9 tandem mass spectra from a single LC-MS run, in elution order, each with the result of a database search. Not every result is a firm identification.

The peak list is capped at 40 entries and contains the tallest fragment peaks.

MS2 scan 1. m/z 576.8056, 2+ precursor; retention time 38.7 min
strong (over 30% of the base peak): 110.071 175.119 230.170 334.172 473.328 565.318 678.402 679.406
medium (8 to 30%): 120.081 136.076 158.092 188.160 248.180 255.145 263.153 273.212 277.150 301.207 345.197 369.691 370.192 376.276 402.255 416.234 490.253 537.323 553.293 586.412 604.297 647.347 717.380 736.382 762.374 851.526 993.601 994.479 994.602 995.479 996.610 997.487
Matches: {"[+229.1629]-EMINNFR": "strong, 90%"}
Peak annotations: intact tag (230.17) | y1 (175.12) | b4 (717.38) | imm. F (120.08) | b2 (490.25) | y1-NH3 (158.09)

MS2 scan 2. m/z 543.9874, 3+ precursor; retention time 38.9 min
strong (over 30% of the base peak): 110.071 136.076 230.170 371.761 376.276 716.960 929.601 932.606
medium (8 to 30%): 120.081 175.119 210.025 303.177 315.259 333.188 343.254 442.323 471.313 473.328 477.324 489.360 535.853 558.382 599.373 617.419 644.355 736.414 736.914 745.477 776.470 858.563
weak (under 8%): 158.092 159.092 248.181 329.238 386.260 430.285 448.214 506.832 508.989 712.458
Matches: {"[+229.1629]-LTGPGK[+229.1629]WEGAR": "strong, 90%"}
Peak annotations: intact tag (230.17) | y1 (175.12) | b1 (343.25) | a3 (473.33) | a1 (315.26) | y10++ (644.36) | y3 (303.18) | y1-NH3 (158.09) | imm. W (159.09) | b6++ (506.83)

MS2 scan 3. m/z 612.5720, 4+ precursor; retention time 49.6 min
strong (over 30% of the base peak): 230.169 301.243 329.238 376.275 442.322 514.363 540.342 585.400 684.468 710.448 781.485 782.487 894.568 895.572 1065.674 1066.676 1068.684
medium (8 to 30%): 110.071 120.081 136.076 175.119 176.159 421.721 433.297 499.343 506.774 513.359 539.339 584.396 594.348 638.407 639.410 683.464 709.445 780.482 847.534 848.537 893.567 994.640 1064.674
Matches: {"[+229.1629]-FAQEHVAPLVSSMDENSK[+229.1629]": "weak, 60%"}
Peak annotations: intact tag (230.17) | y1 (376.28) | imm. H (110.07) | b7++ (506.77) | b5++ (421.72) | imm. F (120.08)
Probably co-isolated: [+229.1629]-VLAAVYK[+229.1629], 2+, precursor 611.40. Ions: b2 (442.32) | b3 (513.36) | y2 (539.34) | b4 (584.40) | y3 (638.41) | b5 (683.46) | y4 (709.45) | y5 (780.48) | y6 (893.57)

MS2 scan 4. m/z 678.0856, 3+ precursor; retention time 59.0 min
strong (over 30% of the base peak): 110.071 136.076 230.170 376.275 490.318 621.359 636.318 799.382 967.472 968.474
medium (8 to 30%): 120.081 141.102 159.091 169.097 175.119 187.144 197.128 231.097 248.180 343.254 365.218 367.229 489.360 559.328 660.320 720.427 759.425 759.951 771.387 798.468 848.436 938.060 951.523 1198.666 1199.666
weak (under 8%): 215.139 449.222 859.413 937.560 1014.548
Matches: {"[+229.1629]-WEDAQITLLK[+229.1629]K[+229.1629]": "strong, 90%"}
Peak annotations: intact tag (230.17) | y1 (376.28) | b3 (660.32) | imm. W (159.09) | b5 (859.41)
Probably co-isolated: [+229.1629]-YEGGYPALTEVMNK[+229.1629], 3+, precursor 677.36. Ions: y2 (490.32) | y3 (621.36) | b4 (636.32) | y4 (720.43) | b5 (799.38) | b7 (967.47)

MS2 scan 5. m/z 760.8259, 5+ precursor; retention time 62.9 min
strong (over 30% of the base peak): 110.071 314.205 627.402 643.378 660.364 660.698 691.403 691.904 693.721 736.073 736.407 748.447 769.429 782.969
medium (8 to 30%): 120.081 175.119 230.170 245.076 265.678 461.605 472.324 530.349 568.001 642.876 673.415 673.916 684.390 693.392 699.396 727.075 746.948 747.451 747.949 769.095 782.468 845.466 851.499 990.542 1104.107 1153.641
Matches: {"[+229.1629]-VK[+229.1629]PGYLGTAFAHYDVQVIDEQGNVLPPGK[+229.1629]": "strong, 90%"}
Peak annotations: b16+++ M+1 (736.41) | b14+++ M+1 (660.70) | y4 (627.40) | imm. H (110.07) | b16+++ (736.07) | b15+++ M+1 (693.72) | b14+++ (660.36) | b17+++ M+1 (769.43) | b11++ M+1 (782.97) | y4++ (314.21) | b10++ M+3 (748.45) | y3 (530.35) | b11++ (782.47) | b10++ M+2 (747.95) | intact tag (230.17) | b15+++ (693.39) | b17+++ (769.10) | b9++ M+1 (673.92) | b10++ M+1 (747.45) | b9++ (673.42) | imm. F (120.08) | b10++ (746.95) | y3++ (265.68)

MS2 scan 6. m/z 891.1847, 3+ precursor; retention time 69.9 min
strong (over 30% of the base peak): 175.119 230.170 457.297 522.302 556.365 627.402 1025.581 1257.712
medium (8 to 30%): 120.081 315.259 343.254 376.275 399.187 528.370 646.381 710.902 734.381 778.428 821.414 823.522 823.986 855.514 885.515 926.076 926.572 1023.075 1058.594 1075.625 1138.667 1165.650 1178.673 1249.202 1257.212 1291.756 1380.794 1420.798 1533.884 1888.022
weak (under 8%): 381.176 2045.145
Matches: {"[+229.1629]-LNVAPVSDIIEIK[+229.1629]SPDTFVR": "very strong, 99%"}
Peak annotations: b4 (627.40) | y4 (522.30) | intact tag (230.17) | b3 (556.37) | b2 (457.30) | b8 (1025.58) | y1 (175.12) | y7 (821.41) | y16++ (1023.08) | b1 (343.25) | y12++ (823.99) | a3 (528.37) | y10 (1420.80) | int(PVSD) (399.19) | y6 (734.38) | a1 (315.26) | y8 (1178.67) | y9++ (646.38) | y17++ (1058.59) | b13++ M+1 (926.57) | b16++ (1075.63) | b9 (1138.67) | y9 (1291.76) | precursor-NH3+++ (885.52) | y10++ (710.90) | b13++ (926.08) | b6 (823.52) | y11 (1533.88) | b11 (1380.79) | imm. F (120.08) | y16 (2045.15)

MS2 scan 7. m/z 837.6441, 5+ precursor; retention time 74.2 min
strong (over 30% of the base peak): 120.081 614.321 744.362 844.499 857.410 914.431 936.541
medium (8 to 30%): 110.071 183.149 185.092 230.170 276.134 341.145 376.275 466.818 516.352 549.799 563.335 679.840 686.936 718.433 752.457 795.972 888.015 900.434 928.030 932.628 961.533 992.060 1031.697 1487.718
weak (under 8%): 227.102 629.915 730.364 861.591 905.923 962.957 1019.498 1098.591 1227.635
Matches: {"[+229.1629]-FILDGWHEMEPENPLFQPSPSMNNLVAQK[+229.1629]K[+229.1629]": "very strong, 99%"}
Peak annotations: b10++ (744.36) | y13++ (936.54) | b13++ (914.43) | y11++ (844.50) | b12++ (857.41) | imm. F (120.08) | b8++ (614.32) | int(PEN) (341.15) | b10 (1487.72) | y4 (932.63) | b9++ (679.84) | y12++ (888.02) | y14-NH3++ (992.06) | b4 (718.43) | b6 (961.53) | y11+++ (563.34) | y5++ (516.35) | y5 (1031.70) | y8++ (686.94) | imm. H (110.07) | b7++ (549.80) | y13-NH3++ (928.03) | y4++ (466.82) | intact tag (230.17) | y9++ (752.46) | y1 (376.28) | y10++ (795.97) | int(FQ) (276.13) | int(PS) (185.09) | b13-NH3++ (905.92) | b14++ (962.96) | int(EP) (227.10) | b7 (1098.59) | b8 (1227.64) | y3 (861.59) | b15++ (1019.50) | y7++ (629.92)

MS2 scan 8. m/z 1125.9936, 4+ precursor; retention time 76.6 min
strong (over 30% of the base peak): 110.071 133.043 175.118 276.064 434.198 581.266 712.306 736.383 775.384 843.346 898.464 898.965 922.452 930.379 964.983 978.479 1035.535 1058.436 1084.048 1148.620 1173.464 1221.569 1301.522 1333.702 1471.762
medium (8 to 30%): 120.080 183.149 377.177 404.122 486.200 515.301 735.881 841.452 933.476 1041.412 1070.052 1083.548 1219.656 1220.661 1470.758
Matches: {"[+229.1629]-EGVMEFLLANHPLDC[+57.0215]PIC[+57.0215]DQGGEC[+57.0215]DLQDQSMMFGSDR": "very strong, 99%"}
Peak annotations: y4 (434.20) | y5 (581.27) | b14++ M+1 (898.97) | y6 (712.31) | y10 (1173.46) | y1 (175.12) | b15++ (978.48) | b7 (1035.54) | y8 (930.38) | b17++ M+1 (1084.05) | b6 (922.45) | imm. H (110.07) | b5 (775.38) | b14++ (898.46) | int(DC[+57.0215]) (276.06) | b10 (1333.70) | y9 (1058.44) | b11 M+1 (1471.76) | y7 (843.35) | b8 (1148.62) | b11++ M+1 (736.38) | y11 (1301.52) | imm. C(cam) (133.04) | int(PLDC[+57.0215]) (486.20) | b11 (1470.76) | b9 M+1 (1220.66) | imm. F (120.08) | b17++ (1083.55) | b3 (515.30) | b11++ (735.88) | b9 (1219.66) | y9-NH3 (1041.41) | y3 (377.18) | int(C[+57.0215]DQ) (404.12)

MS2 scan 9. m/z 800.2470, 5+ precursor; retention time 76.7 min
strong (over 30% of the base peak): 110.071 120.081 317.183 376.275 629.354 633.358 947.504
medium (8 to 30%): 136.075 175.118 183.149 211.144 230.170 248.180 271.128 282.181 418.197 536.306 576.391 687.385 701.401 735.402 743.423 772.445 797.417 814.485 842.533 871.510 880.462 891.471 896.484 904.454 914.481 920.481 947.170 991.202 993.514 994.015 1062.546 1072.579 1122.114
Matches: {"[+229.1629]-LK[+229.1629]GC[+57.0215]PNEPNFGSLSALVYQHSVIPLALPC[+57.0215]K[+229.1629]": "weak, 60%"}
Peak annotations: y3 (633.36) | imm. H (110.07) | imm. F (120.08) | y3++ (317.18) | y1 (376.28) | b7++ (629.35) | intact tag (230.17) | int(IP) (211.14) | imm. Y (136.08) | int(IP-CO) (183.15) | y2 (536.31) | int(PLA) (282.18) | b17++ (1122.11) | b16++ (1072.58) | b12++ (880.46)

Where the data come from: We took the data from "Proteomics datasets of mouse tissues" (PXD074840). Taxon: Mus musculus. Tissue-resolved proteome and N-glycoproteome atlas of adult male and female C57BL/6N mice across many tissues. Each tissue was analysed as a TMT 11-plex set of five males and five females plus a pooled reference. Sample conditions: strain: C57BL/6N; sex: male and female mixed in TMT set. The protease here was trypsin. The fragmentation method was HCD, and the measurements were made on Orbitrap Exploris 240.